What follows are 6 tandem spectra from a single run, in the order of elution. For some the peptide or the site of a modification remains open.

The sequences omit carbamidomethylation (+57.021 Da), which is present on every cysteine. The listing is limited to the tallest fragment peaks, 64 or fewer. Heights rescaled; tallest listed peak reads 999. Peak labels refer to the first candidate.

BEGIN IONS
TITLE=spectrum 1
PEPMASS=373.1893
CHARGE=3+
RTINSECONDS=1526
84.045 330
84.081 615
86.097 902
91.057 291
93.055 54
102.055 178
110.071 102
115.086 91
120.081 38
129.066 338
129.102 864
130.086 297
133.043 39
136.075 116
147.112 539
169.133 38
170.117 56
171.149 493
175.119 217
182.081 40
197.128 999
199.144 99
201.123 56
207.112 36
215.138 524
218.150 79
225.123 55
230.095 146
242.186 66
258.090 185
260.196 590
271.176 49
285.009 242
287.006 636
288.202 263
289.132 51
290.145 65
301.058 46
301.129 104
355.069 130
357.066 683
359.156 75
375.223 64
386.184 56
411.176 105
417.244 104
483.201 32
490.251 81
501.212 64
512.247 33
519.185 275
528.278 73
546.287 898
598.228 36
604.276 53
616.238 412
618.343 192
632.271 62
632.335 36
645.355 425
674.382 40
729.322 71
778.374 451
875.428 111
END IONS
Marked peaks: 86.10: immonium L/I, 129.10: y1-H2O, 84.08: immonium K-NH3, 260.20: y2, 147.11: y1, 215.14: a2, 778.37: y6, 616.24: int PCKDD, 84.05: immonium E-H2O, 130.09: y1-NH3, 519.19: int CKDD, 618.34: y5, 102.06: a1, 875.43: y7, 490.25: y4, 359.16: int KDD, 729.32: int PCKDDL, 242.19: y2-H2O, 375.22: y3, 501.21: int PCKD, 386.18: int PCK, 225.12: b2-H2O, 133.04: immonium C(cam)
Best match: EIPCKDDLK
Posterior probability: 0.99
Lower-ranked matches: none found
Calculated monoisotopic mass: 1116.5485 Da; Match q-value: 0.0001

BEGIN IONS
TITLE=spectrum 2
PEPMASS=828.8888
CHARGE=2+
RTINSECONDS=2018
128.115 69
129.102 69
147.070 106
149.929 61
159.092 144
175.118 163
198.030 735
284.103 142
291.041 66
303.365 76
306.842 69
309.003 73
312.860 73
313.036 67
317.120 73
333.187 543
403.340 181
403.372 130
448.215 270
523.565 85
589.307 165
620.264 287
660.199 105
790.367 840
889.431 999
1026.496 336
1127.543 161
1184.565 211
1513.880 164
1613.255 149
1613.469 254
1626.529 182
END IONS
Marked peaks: 889.43: y9, 790.37: y8, 333.19: y3, 1026.50: y10, 620.26: y6, 448.22: y4, 1184.57: y12, 175.12: y1, 1127.54: y11, 159.09: immonium W, 284.10: b2-NH3
Best match: WNTAGTHVAVGDDTGR
Posterior probability: 0.99
Lower-ranked matches: none found
Calculated monoisotopic mass: 1655.7652 Da; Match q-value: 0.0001

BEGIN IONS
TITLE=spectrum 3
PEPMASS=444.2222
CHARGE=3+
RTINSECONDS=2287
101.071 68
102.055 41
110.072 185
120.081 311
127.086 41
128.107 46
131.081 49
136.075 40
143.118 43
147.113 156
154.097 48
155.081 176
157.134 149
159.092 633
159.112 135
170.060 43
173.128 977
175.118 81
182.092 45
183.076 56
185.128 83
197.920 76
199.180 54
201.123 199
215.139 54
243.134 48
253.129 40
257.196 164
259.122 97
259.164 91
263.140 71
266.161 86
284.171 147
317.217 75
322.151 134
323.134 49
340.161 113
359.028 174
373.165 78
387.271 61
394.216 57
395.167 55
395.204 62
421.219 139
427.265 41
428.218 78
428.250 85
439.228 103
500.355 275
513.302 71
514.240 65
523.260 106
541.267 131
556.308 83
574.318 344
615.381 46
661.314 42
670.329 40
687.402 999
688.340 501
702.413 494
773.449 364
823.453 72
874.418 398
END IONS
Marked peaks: 159.09: immonium W, 688.34: y5, 874.42: y6, 120.08: immonium F, 110.07: immonium H, 147.11: y1, 284.17: y2, 541.27: y4, 340.16: b4-H2O, 523.26: y4-H2O, 439.23: b5-H2O, 266.16: y2-H2O, 101.07: a1, 395.20: y3-NH3, 183.08: b2-NH3, 395.17: int EQH, 182.09: b2-H2O, 102.06: immonium E, 253.13: b3-H2O, 670.33: y5-H2O
Best match: QAASVWFEQHK
Posterior probability: 0.99
Lower-ranked matches: none found
Calculated monoisotopic mass: 1329.6466 Da; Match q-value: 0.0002; Organism: Schistosoma mansoni
Looks chimeric with: IASDIIVR, charge 2, m/z 443.77; its peaks: 175.12: y1, 185.13: b2, 387.27: y3, 500.36: y4, 615.38: y5, 702.41: y6, 773.45: y7

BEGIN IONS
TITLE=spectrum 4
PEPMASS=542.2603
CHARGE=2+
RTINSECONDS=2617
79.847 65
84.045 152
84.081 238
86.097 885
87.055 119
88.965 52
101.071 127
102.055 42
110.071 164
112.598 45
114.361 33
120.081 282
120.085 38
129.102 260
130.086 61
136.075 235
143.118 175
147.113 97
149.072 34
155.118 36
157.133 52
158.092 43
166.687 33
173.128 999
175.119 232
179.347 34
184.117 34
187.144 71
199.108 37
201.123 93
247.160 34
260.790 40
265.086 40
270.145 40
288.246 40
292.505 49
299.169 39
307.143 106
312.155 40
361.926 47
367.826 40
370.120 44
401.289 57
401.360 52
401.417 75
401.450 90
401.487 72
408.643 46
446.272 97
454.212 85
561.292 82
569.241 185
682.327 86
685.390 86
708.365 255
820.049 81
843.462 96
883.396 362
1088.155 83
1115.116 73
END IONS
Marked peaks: 173.13: a2, 86.10: immonium L/I, 883.40: y7, 120.08: immonium F, 129.10: y1-H2O, 84.08: immonium K-NH3, 569.24: y4, 87.06: immonium N, 307.14: y2, 147.11: y1, 201.12: b2, 682.33: y5, 454.21: y3, 130.09: y1-NH3, 270.15: b3-H2O
Best match: SISNLDFCK
Posterior probability: 0.99
Lower-ranked matches: none found
Calculated monoisotopic mass: 1082.5066 Da; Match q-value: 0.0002; Organism: Schistosoma mansoni

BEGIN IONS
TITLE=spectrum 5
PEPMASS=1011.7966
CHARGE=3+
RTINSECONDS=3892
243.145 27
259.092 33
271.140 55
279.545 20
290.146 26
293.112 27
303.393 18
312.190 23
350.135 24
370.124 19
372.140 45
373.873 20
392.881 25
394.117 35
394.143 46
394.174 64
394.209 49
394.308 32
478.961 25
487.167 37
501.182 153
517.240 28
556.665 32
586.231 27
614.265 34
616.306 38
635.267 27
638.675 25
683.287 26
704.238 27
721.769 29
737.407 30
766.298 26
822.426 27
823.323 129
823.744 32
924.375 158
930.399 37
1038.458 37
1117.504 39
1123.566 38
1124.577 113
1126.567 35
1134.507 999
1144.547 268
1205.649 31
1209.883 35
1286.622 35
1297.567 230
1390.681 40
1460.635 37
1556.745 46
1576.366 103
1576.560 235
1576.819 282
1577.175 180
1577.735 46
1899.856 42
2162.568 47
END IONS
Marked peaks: 1134.51: y10, 1297.57: y11, 924.38: y8, 823.32: y7, 1556.75: b15-NH3, 1899.86: b17, 1117.50: y10-NH3, 1123.57: b11, 1460.64: y12, 1286.62: b12, 259.09: int EE, 737.41: b7, 293.11: int EY, 635.27: y5, 290.15: y2, 766.30: y6, 350.14: int GEY, 312.19: int PLT
Best match: ISTALHNLSGEYEGTYYPLTGMSEEDR
Posterior probability: 0.90
Lower-ranked matches: none found
Calculated monoisotopic mass: 3032.3709 Da; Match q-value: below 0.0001

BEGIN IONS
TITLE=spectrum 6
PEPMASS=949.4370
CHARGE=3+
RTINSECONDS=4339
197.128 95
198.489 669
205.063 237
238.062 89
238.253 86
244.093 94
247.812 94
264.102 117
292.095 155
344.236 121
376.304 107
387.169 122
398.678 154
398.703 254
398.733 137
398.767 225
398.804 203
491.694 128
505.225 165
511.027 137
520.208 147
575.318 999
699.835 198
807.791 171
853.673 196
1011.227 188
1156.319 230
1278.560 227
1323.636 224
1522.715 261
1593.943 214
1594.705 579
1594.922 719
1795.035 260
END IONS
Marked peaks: 205.06: b2, 1323.64: y12, 505.23: y5, 292.10: b3, 520.21: b5, 387.17: b4-H2O, 264.10: a3
Best match: M[Oxidation]GSLDVPSTGSVNDFLKDAYEVGEDGK
Posterior probability: 0.60
Lower-ranked matches: none of these 0.40

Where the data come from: Source organism: Schistosoma mansoni. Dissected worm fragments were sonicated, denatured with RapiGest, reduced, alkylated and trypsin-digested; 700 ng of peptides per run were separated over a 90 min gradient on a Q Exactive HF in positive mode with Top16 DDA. The sample: material: esophageal fragment of adult worm; time: adult, 45 days after mouse infection. Protease used: trypsin. MS/MS acquired on Q Exactive HF.